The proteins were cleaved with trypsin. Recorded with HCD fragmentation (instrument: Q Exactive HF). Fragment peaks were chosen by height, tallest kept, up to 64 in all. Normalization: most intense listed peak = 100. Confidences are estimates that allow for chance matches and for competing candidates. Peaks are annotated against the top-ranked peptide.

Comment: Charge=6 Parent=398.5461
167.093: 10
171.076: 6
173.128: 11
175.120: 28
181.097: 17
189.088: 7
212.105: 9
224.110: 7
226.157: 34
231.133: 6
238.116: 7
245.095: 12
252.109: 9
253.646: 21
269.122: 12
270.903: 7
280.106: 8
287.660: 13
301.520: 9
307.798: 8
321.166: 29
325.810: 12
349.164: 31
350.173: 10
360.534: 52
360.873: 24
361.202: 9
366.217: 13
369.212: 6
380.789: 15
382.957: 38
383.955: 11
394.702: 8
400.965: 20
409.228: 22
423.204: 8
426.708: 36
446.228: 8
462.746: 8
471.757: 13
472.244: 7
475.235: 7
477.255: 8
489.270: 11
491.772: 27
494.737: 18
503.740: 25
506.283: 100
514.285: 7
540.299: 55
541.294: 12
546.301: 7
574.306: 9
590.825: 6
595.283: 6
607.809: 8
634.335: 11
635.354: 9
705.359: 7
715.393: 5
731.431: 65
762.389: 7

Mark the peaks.
506.283: y4+ | 731.431: y6+ | 540.299: y10++ | 360.534: y10+++ | 426.708: b10++ | 226.157: int(PK) | 349.164: int(PGGH) | 175.120: y1+ | 491.772: y9++ | 503.740: b12++ | 409.228: y3+ | 253.646: y4++ | 494.737: b12-H2O++ | 181.097: b2-CH4SO+ | 366.217: y6++ | 269.122: int(PGGG) | 245.095: b2+ | 634.335: y12++ | 252.109: int(GGH) | 212.105: int(PGG) | 574.306: int(PGGHPK) | 475.235: b11++ | 189.088: int(ST) | 595.283: b14-NH3++ | 590.825: y11++ | 171.076: int(ST-H2O)

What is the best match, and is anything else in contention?
M[Oxidation]PGGPKPGGGPGLSTPGGHPKPPHR [0.98]

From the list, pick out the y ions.
y1, y3, y4, y6, y9, y10, y11 and y12.

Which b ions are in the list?
b2, b10, b11 and b12.

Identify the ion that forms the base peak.
The peak at m/z 506.283 comes from y4+, that is, the last 4 residues (PPHR), charge 1+.

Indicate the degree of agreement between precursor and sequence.
Expected m/z 398.5427; deviation +8.6 ppm.